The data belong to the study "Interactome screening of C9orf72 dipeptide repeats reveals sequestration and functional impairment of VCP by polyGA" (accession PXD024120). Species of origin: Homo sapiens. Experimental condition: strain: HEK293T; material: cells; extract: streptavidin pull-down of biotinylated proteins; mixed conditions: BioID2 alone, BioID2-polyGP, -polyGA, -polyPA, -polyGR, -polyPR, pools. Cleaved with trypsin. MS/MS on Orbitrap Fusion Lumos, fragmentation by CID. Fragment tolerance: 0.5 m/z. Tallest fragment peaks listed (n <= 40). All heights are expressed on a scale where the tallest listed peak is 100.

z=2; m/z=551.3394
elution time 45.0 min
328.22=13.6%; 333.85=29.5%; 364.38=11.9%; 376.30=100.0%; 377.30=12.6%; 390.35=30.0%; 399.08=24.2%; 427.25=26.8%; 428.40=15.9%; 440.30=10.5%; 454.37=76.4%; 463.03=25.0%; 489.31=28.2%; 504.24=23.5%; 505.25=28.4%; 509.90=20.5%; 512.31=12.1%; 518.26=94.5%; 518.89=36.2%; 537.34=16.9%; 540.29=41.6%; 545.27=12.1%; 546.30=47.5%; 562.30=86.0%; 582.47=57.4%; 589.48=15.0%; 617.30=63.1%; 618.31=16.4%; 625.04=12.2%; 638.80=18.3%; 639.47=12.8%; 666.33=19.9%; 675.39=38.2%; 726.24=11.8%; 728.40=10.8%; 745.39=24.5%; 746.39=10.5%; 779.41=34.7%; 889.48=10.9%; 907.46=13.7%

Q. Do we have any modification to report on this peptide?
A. Yes, record a TMT 6/10/11-plex tag on K8.

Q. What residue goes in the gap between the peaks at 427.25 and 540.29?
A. The difference is 113.04, which corresponds to leucine or isoleucine (L/I), residue mass 113.08.

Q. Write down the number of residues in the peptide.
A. Peptide length = 8 residues.

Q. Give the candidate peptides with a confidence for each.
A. IVDVIGEK[TMT6plex]
Conf.: high, 99%
Also possible: nothing close

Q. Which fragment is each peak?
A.
- 376.30: y1
- 505.25: y2
- 562.30: y3
- 675.39: y4
- 889.48: y6
- 328.22: b3
- 427.25: b4
- 540.29: b5
- 726.24: b7
- 545.27: y3-NH3
- 512.31: a5
- 377.30: y1 iso1

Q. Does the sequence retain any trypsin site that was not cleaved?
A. Missed sites: 0.

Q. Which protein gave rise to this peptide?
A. cAMP-dependent protein kinase type II-alpha regulatory subunit (PRKAR2A, P13861), residues 273 to 280.

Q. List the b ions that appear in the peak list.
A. b3, b4, b5 and b7.

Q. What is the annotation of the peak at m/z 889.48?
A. That's y6 at m/z 889.48, in other words the last 6 residues (DVIGEK), charge 1+.